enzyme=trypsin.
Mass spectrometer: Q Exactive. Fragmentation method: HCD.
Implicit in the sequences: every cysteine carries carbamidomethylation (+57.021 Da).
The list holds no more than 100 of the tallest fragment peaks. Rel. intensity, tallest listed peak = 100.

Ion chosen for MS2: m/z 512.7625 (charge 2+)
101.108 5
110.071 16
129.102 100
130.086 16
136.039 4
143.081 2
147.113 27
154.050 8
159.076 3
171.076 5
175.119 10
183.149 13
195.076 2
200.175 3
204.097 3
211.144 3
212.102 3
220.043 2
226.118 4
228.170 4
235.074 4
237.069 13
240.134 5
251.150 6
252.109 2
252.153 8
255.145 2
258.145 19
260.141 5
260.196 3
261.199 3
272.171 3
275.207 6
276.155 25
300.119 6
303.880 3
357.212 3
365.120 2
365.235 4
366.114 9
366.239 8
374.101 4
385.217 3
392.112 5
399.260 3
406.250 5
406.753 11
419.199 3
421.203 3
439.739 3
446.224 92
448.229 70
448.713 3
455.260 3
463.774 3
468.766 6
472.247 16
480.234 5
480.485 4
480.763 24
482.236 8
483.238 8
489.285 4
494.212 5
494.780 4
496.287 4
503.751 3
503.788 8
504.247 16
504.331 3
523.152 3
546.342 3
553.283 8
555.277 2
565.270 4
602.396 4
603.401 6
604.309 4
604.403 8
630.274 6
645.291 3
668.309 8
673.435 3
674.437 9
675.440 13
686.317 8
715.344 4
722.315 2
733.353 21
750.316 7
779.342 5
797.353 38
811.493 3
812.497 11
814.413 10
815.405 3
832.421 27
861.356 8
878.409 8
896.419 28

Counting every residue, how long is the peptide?
Peptide length = 8 residues.

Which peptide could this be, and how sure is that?
KVEDM[Oxidation]MKK
Assignment confidence: high
Other candidates: KVEDMM[Oxidation]KK - very low

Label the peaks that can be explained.
147.113 y1 | 275.207 y2 | 406.250 y3 | 553.283 y4 | 668.309 y5 | 797.353 y6 | 896.419 y7 | 448.713 y7²⁺ | 228.170 b2 | 357.212 b3 | 750.316 b6 | 878.409 b7 | 129.102 y1-H2O | 130.086 y1-NH3 | 489.285 y4-CH4SO | 604.309 y5-CH4SO | 733.353 y6-CH4SO | 779.342 y6-H2O | 832.421 y7-CH4SO | 211.144 b2-NH3 | 555.277 b5-CH4SO | 686.317 b6-CH4SO | 814.413 b7-CH4SO | 101.108 a1 | 200.175 a2 | 722.315 a6 | 480.763 parent-CH4SO²⁺ | 503.751 parent-H2O²⁺ | 504.247 parent-NH3²⁺ | 374.101 int. EDM[Oxidation]-H2O | 392.112 int. EDM[Oxidation] | 523.152 int. EDM[Oxidation]M

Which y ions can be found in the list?
y1, y2, y3, y4, y5, y6 and y7.